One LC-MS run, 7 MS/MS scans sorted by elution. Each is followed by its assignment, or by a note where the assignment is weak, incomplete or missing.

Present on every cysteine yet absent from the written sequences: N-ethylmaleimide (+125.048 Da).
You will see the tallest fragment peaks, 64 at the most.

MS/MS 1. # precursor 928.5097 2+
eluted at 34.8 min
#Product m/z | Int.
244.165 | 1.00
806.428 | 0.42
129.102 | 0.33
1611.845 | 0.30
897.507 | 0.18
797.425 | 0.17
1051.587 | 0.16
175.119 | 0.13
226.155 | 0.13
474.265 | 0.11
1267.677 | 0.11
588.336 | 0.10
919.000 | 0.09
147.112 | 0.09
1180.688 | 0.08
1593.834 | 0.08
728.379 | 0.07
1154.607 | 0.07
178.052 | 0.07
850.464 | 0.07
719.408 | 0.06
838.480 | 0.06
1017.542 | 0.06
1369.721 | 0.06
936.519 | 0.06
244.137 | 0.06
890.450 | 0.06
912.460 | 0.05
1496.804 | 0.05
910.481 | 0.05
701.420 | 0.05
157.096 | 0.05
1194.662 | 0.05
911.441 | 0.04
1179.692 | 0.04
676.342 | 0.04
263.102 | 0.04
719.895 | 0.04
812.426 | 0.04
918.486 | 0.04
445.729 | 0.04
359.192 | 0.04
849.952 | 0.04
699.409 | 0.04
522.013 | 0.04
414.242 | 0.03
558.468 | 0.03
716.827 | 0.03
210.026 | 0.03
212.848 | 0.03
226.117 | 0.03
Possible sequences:
1) GVFDSGLKGGVHLTKDPK with an M+1 precursor, probability 0.99
Mods: none | Organism: Rattus norvegicus
Identified fragments:
a(2)	129.102
y(1)	147.112
b(2)	157.096
y(2)-H2O	226.155
y(2)	244.165
internal-FD	263.102
y(3)	359.192
y(5)	588.336
y(6)	701.420
b(16)-H2O++	797.425
b(16)++	806.428
y(7)	838.480
y(16)++	849.952
p-H2O++	919.000
b(11)	1017.542
y(10)	1051.587
b(12)	1154.607
y(11)	1179.692
y(11) isotope	1180.688
b(13)	1267.677
b(15)	1496.804
b(16)-H2O	1593.834
b(16)	1611.845

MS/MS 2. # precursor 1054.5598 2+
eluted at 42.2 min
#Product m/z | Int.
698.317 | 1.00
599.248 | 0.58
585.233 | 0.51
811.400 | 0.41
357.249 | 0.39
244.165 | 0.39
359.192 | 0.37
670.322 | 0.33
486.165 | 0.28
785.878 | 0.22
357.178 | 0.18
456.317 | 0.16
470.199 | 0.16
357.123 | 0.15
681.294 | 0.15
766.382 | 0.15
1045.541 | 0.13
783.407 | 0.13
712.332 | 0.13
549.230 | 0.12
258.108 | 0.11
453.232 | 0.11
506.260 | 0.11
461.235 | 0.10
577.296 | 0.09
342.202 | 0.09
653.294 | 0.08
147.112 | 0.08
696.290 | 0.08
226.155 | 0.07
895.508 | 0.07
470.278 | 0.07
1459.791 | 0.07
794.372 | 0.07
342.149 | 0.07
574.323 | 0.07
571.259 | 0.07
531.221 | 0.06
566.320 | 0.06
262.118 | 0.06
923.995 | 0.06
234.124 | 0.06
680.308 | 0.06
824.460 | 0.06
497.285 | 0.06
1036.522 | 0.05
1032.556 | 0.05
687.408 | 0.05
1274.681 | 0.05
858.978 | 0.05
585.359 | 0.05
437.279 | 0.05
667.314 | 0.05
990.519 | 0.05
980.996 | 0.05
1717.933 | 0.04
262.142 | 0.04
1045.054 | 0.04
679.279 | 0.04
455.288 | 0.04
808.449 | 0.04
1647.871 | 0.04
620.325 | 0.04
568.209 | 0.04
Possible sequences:
1) NFETGVGKELHAHLLAQDK with an M+1 precursor, probability 0.99
Mods: none | Organism: Rattus norvegicus
Identified fragments:
y(1)	147.112
a(2)	234.124
b(2)	262.118
y(2)	262.142
y(4)	461.235
b(5)-H2O	531.221
b(5)	549.230
y(5)	574.323
y(6)	687.408
y(15)++	808.449
y(7)	824.460
y(16)++	858.978
y(8)	895.508
b(18)++	980.996
y(9)	1032.556
p-H2O++	1045.054
p-NH3++	1045.541
y(11)	1274.681
y(13)	1459.791

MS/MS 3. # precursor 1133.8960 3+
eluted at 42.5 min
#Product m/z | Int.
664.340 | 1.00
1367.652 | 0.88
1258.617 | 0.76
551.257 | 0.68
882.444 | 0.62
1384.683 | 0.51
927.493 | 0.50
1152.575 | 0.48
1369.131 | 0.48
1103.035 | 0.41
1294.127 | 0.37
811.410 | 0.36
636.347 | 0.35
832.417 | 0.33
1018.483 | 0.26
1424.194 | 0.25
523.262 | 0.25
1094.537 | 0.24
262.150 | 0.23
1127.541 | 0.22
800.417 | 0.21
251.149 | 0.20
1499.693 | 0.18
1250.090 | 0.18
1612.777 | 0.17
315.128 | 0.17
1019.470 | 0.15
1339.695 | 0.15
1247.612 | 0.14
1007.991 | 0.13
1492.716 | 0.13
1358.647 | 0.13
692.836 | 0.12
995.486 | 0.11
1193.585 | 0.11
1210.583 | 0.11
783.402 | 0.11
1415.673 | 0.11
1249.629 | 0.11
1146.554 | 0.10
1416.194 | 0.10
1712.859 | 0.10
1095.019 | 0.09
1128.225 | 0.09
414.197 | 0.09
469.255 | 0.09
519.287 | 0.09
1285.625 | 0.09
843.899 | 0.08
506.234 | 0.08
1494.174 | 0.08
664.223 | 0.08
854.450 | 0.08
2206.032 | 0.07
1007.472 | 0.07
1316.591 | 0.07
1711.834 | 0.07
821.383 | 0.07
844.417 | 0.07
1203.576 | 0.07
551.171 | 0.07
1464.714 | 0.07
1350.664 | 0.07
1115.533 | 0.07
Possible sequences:
1) GGAEVHIFAPDVPQMHVIDHTKGEPSEKESR with an M+2 precursor, probability 0.99
Mods: none
Identified fragments:
internal-HI	251.149
y(2)	262.150
b(4)	315.128
b(5)	414.197
internal-HIFA	469.255
y(4)	519.287
a(6)	523.262
b(6)	551.257
a(7)	636.347
b(7)	664.340
y(12)++	692.836
b(8)	811.410
y(7)	832.417
b(16)++	843.899
a(9)	854.450
b(9)	882.444
y(9)	1018.483
b(11)	1094.537
y(19)++	1103.035
p-NH3+++	1127.541
y(10)	1146.554
y(20)++	1152.575
b(12)	1193.585
b(23)-NH3++	1210.583
y(11)	1247.612
y(22)-H2O++	1249.629
y(22)-NH3++	1250.090
y(22)++	1258.617
y(23)-NH3++	1285.625
y(23)++	1294.127
y(24)-H2O++	1358.647
y(24)++	1367.652
y(12)	1384.683
y(25)-NH3++	1415.673
y(25)++	1424.194
y(26)++	1492.716
y(13)	1499.693
y(14)	1612.777
y(15)	1711.834

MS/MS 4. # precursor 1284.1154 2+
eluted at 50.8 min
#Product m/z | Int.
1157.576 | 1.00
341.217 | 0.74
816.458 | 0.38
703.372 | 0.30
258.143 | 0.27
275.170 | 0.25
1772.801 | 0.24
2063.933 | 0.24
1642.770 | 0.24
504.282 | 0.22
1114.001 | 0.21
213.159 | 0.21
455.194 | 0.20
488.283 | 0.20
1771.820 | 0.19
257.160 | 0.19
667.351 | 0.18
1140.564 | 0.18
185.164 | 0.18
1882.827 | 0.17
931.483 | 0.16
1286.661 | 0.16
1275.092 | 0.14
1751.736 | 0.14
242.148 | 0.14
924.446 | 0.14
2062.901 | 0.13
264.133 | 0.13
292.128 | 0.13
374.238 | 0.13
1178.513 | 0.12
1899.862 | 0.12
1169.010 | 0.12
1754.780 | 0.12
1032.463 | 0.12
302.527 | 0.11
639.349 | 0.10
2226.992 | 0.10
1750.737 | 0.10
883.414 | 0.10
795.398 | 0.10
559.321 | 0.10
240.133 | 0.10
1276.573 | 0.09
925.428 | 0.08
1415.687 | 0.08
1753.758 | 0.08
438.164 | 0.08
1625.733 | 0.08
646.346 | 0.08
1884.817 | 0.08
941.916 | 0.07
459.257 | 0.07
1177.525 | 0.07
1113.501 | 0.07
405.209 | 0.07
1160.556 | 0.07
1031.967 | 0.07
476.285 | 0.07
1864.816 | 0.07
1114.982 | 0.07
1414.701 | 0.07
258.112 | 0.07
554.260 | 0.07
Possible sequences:
1) VLQYYQECEKPEDLGSANVQK with an M+1 precursor, probability 0.99
Mods: only the fixed ones
Identified fragments:
a(2)	185.164
b(2)	213.159
internal-LQ	242.148
y(2)-H2O	257.160
y(2)-NH3	258.143
internal-QY-CO	264.133
y(2)	275.170
internal-QY	292.128
b(3)	341.217
y(3)	374.238
internal-LQY	405.209
internal-QYY	455.194
a(4)	476.285
y(4)	488.283
b(4)	504.282
y(5)	559.321
a(5)	639.349
y(6)	646.346
b(5)	667.351
y(7)	703.372
b(6)	795.398
y(8)	816.458
b(7)	924.446
y(9)	931.483
y(16)-NH3++	941.916
y(17)++	1031.967
y(17)++ isotope	1032.463
y(18)++	1113.501
y(18)++ isotope	1114.001
y(11)-NH3	1140.564
y(11)	1157.576
y(19)-NH3++	1169.010
y(19)++	1177.525
p-NH3++	1275.092
y(13)	1414.701
y(14)-NH3	1625.733
y(14)	1642.770
b(13)	1750.737
b(13) isotope	1751.736
y(15)-NH3	1754.780
y(15)	1771.820
y(16)-NH3	1882.827
y(16)	1899.862
y(17)	2062.901

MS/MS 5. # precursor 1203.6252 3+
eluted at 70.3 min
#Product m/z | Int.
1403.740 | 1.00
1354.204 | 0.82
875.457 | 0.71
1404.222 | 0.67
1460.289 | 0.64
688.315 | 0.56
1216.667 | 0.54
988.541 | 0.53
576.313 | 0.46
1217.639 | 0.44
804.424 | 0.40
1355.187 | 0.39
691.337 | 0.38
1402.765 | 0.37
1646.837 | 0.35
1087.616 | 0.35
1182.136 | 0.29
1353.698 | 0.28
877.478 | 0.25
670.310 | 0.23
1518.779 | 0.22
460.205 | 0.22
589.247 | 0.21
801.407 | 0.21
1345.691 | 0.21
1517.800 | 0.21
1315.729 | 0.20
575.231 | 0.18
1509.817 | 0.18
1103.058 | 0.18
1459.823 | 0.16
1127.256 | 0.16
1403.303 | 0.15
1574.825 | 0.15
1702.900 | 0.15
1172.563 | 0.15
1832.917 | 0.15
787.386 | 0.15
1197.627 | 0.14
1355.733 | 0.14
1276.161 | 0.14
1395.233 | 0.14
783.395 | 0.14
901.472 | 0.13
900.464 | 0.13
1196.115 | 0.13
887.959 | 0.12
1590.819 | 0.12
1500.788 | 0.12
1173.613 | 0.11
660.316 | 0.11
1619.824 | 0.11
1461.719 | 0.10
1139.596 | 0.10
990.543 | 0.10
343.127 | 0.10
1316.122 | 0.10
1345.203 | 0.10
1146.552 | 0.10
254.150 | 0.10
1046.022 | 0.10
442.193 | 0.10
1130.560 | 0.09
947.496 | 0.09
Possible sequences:
1) IDSGSEVIVGVN(deam)KYQLEKEDSVEVLAIDNTSVR with an M+2 precursor, probability 0.70
2) IDSGSEVIVGVNKYQ(deam)LEKEDSVEVLAIDNTSVR with an M+2 precursor, probability 0.20
Organism: Rattus norvegicus
Identified fragments, taking the likeliest candidate:
b(5)-H2O	442.193
b(5)	460.205
y(5)	576.313
b(6)	589.247
b(7)-H2O	670.310
b(7)	688.315
y(6)	691.337
b(8)-H2O	783.395
y(7)-NH3	787.386
b(8)	801.407
y(7)	804.424
y(8)	875.457
y(16)++	887.959
b(9)	900.464
b(9) isotope	901.472
y(9)	988.541
y(10)	1087.616
b(20)++	1103.058
b(21)++	1146.552
b(22)++	1196.115
y(11)	1216.667
y(22)++	1276.161
y(12)	1315.729
y(24)-H2O++	1345.203
y(24)-NH3++	1345.691
y(24)++	1354.204
y(25)-NH3++	1395.233
y(13)	1402.765
y(25)++	1403.740
y(26)++	1460.289
y(27)-H2O++	1500.788
y(27)++	1509.817
y(14)	1517.800
b(15)	1590.819
y(15)	1646.837
b(17)	1832.917

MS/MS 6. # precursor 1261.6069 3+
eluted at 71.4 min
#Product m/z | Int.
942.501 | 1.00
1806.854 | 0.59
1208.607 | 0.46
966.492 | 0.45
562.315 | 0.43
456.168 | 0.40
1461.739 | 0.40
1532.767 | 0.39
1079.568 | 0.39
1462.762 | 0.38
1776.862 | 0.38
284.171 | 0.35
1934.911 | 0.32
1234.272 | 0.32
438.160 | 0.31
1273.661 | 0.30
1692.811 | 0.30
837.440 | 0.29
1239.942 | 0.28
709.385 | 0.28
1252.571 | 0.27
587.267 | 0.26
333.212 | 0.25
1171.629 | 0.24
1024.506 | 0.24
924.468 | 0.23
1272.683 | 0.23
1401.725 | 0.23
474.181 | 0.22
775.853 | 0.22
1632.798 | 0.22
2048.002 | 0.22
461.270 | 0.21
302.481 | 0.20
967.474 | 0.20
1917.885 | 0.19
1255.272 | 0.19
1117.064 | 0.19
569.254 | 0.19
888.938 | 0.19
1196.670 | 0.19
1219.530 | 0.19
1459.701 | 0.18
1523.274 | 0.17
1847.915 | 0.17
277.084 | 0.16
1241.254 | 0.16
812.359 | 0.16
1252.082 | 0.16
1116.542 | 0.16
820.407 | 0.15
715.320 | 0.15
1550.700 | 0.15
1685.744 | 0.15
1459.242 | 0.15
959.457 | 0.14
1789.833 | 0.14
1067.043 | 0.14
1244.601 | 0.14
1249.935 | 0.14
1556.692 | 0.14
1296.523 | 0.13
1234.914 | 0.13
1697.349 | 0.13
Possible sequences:
1) EM(ox)IESMKEGSVVVDLAAEAGGNFETTKPGELYVHK with an M+1 precursor, probability 0.65
2) EMIESM(ox)KEGSVVVDLAAEAGGNFETTKPGELYVHK with an M+1 precursor, probability 0.20
These differ only in where the modification sits.
Organism: Rattus norvegicus
Identified fragments, taking the likeliest candidate:
b(2)	277.084
y(2)	284.171
b(14)++	775.853
y(16)++	888.938
y(17)++	924.468
y(8)	942.501
b(18)-NH3++	959.457
y(19)++	1024.506
y(21)++	1116.542
y(10)	1171.629
b(11)-H2O	1219.530
p-CH4SO+++	1239.942
p-H2O+++	1255.272
y(11)	1272.683
y(12)	1401.725
y(28)++	1459.242
y(29)++	1523.274
b(14)	1550.700
y(16)	1776.862
y(17)	1847.915
b(18)-NH3	1917.885
b(18)	1934.911
y(19)	2048.002

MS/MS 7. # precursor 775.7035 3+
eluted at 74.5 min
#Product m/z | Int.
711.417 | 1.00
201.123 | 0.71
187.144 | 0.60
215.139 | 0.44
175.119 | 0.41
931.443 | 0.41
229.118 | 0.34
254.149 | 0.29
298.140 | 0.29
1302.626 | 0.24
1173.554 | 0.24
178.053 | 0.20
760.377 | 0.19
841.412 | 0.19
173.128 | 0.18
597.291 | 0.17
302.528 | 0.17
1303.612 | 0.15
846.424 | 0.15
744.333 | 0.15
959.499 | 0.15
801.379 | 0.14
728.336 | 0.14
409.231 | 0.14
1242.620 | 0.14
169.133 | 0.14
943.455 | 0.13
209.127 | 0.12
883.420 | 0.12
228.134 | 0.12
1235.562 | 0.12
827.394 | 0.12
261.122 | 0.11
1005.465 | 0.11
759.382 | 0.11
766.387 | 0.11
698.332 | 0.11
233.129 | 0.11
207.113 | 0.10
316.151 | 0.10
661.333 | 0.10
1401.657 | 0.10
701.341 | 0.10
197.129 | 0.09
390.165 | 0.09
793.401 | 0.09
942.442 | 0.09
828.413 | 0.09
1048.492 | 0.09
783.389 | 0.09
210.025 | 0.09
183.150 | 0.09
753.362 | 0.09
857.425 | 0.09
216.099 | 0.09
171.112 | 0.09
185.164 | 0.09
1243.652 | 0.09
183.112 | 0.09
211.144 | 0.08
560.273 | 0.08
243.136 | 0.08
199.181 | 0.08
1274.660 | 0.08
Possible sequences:
1) DLSFPYEAVEGCKQESALGR with an M+1 precursor, probability 0.90
Mods: only the fixed ones | Organism: Rattus norvegicus
Identified fragments:
y(1)	175.119
a(2)	201.123
b(2)	229.118
b(3)-H2O	298.140
b(3)	316.151
internal-PYE	390.165
b(5)	560.273
y(12)++	701.341
y(13)-NH3++	728.336
y(14)++	801.379
y(16)++	931.443
y(18)++	1048.492
y(10)	1173.554
y(11)	1302.626
y(12)	1401.657

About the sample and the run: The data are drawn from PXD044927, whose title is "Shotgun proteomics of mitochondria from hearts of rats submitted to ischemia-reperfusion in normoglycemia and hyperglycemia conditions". Taxonomy: Rattus norvegicus. Digestion protease: trypsin. The experiment used Q Exactive HF as its mass spectrometer.